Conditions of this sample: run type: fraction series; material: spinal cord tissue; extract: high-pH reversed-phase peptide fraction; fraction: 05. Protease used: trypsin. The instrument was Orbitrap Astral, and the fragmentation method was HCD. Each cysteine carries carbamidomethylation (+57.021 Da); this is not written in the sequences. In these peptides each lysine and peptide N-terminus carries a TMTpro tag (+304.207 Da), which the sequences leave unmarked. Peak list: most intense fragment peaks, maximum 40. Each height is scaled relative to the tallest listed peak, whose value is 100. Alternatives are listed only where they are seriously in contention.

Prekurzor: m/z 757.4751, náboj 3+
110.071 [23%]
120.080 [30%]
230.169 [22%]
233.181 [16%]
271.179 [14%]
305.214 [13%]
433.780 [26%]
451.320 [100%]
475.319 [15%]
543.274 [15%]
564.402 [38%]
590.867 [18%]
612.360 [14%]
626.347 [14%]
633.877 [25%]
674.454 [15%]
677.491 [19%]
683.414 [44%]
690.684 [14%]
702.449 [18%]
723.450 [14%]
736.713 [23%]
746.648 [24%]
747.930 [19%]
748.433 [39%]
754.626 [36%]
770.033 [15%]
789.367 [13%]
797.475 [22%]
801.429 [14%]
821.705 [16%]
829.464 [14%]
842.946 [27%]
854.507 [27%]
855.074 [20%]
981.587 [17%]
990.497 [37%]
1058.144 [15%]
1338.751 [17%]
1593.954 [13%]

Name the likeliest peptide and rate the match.
KEALESVEVLIK 0.99

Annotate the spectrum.
451.320 y1, 683.414 b7 2+, 564.402 y2, 433.780 b2 2+, 633.877 b6 2+, 797.475 b9 2+, 677.491 y3, 747.930 b8 2+, 305.214 tag ion, 1593.954 b9